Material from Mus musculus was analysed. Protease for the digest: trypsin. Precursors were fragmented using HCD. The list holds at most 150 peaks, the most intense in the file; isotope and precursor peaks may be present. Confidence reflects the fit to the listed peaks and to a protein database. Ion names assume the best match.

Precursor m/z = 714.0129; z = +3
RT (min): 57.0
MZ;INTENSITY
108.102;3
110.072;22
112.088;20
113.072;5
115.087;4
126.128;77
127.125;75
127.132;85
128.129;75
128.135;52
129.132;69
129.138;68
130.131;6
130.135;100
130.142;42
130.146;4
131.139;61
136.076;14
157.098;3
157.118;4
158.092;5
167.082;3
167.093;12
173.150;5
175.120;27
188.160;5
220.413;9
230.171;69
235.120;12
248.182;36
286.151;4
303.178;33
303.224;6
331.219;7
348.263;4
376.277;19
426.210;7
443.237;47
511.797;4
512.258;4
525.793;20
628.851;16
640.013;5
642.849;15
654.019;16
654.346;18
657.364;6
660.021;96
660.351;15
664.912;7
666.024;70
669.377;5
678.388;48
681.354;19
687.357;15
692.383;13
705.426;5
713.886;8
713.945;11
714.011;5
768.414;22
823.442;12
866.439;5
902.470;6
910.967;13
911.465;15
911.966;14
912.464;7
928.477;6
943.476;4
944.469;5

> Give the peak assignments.
110.072: imm(H), 112.088: imm(R-NH3), 126.128: tag reporter, 127.125: tag reporter, 127.132: tag reporter, 128.129: tag reporter, 128.135: tag reporter, 129.132: tag reporter, 129.138: tag reporter, 130.131: tag reporter, 130.135: tag reporter, 130.142: tag reporter, 130.146: tag reporter, 131.139: tag reporter, 136.076: imm(Y), 158.092: y1-NH3, 175.120: y1, 230.171: tag ion, 303.224: a1, 331.219: b1, 426.210: y4-NH3, 443.237: y4, 512.258: y5-H3PO4, 525.793: b7++, 642.849: b9++, 681.354: precursor-H3PO4+++, 692.383: b10++, 714.011: precursor+++, 823.442: b5

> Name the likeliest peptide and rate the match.
- [TMT6plex]-TLSEYARPHVM[Oxidation]S[Phospho]PGNR (99%)